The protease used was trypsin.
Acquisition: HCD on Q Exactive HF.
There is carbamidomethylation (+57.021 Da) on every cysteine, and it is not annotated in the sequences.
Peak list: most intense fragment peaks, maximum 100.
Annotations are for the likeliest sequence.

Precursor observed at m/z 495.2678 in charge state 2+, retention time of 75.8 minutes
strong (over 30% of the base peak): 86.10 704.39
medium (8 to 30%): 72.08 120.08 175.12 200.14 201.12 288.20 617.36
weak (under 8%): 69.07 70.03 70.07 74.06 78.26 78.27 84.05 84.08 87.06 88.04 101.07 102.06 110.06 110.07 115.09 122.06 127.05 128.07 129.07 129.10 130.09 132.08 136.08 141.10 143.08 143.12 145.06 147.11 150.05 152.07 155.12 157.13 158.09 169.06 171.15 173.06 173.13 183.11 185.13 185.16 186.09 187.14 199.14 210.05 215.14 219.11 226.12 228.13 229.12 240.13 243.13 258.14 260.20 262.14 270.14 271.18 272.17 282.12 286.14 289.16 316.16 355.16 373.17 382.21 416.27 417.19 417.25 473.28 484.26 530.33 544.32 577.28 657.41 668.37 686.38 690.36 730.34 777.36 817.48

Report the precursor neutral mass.
988.521 Da. Working: subtract the proton mass 1.00728 from the m/z, then multiply by 2.

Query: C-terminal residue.
Residue: arginine (R).

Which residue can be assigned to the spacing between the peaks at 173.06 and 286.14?
Observed 113.08, residue mass 113.08, matched to leucine or isoleucine (L/I).

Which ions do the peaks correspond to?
{"y1 +R": 175.12, "y2 +L": 288.20, "y3 +E": 417.25, "y4 +I": 530.33, "y5 +S": 617.36, "y6 +S": 704.39, "y7 +I": 817.48, "b2 +GD": 173.06, "b3 +I": 286.14, "b4 +S": 373.17, "y1-NH3": 158.09, "y2-NH3": 271.18, "y6-H2O": 686.38, "b4-H2O": 355.16, "a2": 145.06, "a3": 258.14, "int(IS-CO)": 173.13, "int(IS-H2O)": 183.11, "int(IS)": 201.12, "int(IE-CO)": 215.14, "int(DI)": 229.12, "int(IE)": 243.13, "imm E-H2O": 84.05, "imm L/I": 86.10, "imm D": 88.04, "imm E": 102.06}

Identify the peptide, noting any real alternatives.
{"GDISSIELR": "99%"}

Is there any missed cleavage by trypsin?
No site was missed.